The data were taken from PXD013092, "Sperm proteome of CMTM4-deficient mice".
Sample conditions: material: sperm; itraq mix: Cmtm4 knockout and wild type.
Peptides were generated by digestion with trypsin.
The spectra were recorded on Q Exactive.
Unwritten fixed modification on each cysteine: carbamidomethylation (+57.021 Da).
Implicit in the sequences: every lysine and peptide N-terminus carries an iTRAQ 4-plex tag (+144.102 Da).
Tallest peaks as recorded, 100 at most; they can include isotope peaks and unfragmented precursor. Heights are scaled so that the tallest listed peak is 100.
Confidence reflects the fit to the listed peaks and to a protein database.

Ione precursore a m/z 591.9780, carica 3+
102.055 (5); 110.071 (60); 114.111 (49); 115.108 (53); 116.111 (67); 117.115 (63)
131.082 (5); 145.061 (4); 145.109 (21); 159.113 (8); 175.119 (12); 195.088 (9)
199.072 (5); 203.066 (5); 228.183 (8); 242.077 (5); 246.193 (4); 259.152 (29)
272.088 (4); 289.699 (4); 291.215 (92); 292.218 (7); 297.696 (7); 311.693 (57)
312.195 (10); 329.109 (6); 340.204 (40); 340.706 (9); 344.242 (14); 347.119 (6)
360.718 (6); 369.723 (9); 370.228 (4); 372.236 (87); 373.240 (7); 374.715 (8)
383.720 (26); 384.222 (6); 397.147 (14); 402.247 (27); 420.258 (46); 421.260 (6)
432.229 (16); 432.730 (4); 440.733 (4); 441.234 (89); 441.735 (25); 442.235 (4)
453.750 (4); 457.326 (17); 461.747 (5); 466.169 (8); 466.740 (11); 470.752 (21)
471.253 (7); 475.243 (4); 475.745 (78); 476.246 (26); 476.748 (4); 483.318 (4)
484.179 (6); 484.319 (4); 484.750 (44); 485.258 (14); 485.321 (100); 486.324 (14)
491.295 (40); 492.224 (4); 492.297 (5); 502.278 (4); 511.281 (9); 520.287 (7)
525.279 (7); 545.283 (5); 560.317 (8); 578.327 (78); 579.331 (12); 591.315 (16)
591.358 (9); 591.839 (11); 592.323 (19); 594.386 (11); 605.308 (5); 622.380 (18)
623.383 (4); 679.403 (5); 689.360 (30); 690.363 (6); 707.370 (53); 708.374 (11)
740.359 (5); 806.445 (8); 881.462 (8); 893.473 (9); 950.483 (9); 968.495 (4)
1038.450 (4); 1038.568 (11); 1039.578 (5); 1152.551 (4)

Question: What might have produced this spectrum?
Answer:
1. NIIHGSDSVESAEK (almost certain)

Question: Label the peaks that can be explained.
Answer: 102.055 immonium E; 110.071 immonium H; 114.111 reporter; 115.108 reporter; 116.111 reporter; 117.115 reporter; 145.061 internal GS; 145.109 whole tag; 195.088 internal HG; 203.066 internal SD; 259.152 b1; 291.215 y1; 292.218 y1 isotope; 311.693 b4++; 312.195 b4++ isotope; 340.204 b5++; 340.706 b5++ isotope; 344.242 a2; 347.119 internal GSDS; 372.236 b2; 373.240 b2 isotope; 374.715 b6-H2O++; 383.720 b6++; 384.222 b6++ isotope; 397.147 internal HGSD; 402.247 y2-H2O; 420.258 y2; 421.260 y2 isotope; 432.229 b7-H2O++; 432.730 b7-H2O++ isotope; 441.234 b7++; 441.735 b7++ isotope; 442.235 b7++ 2nd isotope; 457.326 a3; 475.745 b8-H2O++; 476.246 b8-H2O++ isotope; 476.748 b8-H2O++ 2nd isotope; 484.750 b8++; 485.321 b3; 486.324 b3 isotope; 491.295 y3; 492.297 y3 isotope; 525.279 b9-H2O++; 560.317 y4-H2O; 578.327 y4; 579.331 y4 isotope; 594.386 a4; 622.380 b4; 623.383 b4 isotope; 679.403 b5; 689.360 y5-H2O; 690.363 y5-H2O isotope; 707.370 y5; 708.374 y5 isotope; 806.445 y6; 881.462 b7; 893.473 y7; 950.483 b8-H2O; 968.495 b8; 1152.551 y10

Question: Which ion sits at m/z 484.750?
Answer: mz=484.750; ion=b8++; description=the first 8 residues (NIIHGSDS), charge 2+

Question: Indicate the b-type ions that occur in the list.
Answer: b1, b2, b3, b4, b5, b6, b7 and b8.

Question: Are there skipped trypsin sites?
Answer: None present.